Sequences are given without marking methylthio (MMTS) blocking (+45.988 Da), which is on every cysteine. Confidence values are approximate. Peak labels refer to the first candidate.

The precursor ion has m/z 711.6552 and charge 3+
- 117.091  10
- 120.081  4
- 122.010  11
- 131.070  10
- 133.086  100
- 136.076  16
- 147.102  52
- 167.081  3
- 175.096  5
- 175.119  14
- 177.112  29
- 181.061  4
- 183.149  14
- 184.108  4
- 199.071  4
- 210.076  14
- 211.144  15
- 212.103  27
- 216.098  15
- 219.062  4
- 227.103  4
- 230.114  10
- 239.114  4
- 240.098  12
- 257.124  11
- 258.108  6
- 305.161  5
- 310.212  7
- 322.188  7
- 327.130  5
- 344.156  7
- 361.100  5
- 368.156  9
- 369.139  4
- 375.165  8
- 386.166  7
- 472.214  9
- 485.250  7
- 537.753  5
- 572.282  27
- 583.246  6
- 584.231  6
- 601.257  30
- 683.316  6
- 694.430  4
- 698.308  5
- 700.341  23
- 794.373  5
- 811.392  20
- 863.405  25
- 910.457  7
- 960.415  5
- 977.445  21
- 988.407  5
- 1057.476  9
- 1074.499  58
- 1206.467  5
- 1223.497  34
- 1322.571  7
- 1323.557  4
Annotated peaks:
- 175.119: y1 +R
- 322.188: y2 +F
- 485.250: y3 +Y
- 572.282: y4 +S
- 700.341: y5 +Q
- 863.405: y6 +Y
- 977.445: y7 +N
- 1074.499: y8 +P
- 537.753: y8++
- 1223.497: y9 +C
- 1322.571: y10 +V
- 216.098: b2 +SQ
- 344.156: b3 +Q
- 472.214: b4 +Q
- 601.257: b5 +E
- 698.308: b6 +P
- 811.392: b7 +L
- 910.457: b8 +V
- 305.161: y2-NH3
- 683.316: y5-NH3
- 960.415: y7-NH3
- 1057.476: y8-NH3
- 1206.467: y9-NH3
- 199.071: b2-NH3
- 327.130: b3-NH3
- 583.246: b5-H2O
- 584.231: b5-NH3
- 794.373: b7-NH3
- 183.149: internal PL-CO
- 184.108: internal PN-CO
- 211.144: internal PL
- 212.103: internal PN
- 227.103: internal EP
- 230.114: internal QE-CO
- 240.098: internal QE-H2O
- 257.124: internal QQ
- 258.108: internal QE
- 310.212: internal PLV
- 361.100: internal CPN
- 368.156: internal QQE-H2O
- 375.165: internal PNY
- 386.166: internal QQE
- 120.081: F immonium
- 136.076: Y immonium
Call: SQQQEPLVCPNYQSYFR - confident
Elemental formula: C93H137N25O29S2 | Monoisotopic mass: 2131.9455 Da | Mass error: -0.8 ppm | Matched intensity: 67% | Backbone bonds with an ion: 15 of 16 | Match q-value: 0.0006 | Observed mass: 2131.944 Da | Residues whose order the peaks leave open: S1-Q2

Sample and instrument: Organisms in this study: Caenorhabditis elegans and Homo sapiens. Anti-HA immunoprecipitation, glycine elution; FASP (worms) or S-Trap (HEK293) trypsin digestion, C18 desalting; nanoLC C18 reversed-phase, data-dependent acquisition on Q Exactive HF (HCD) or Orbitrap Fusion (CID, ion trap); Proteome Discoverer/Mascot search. Experimental condition: material: whole worms; extract: anti-HA immunoprecipitate; method: Q Exactive HF, HCD. The proteins had been digested by trypsin. Dissociation method: HCD.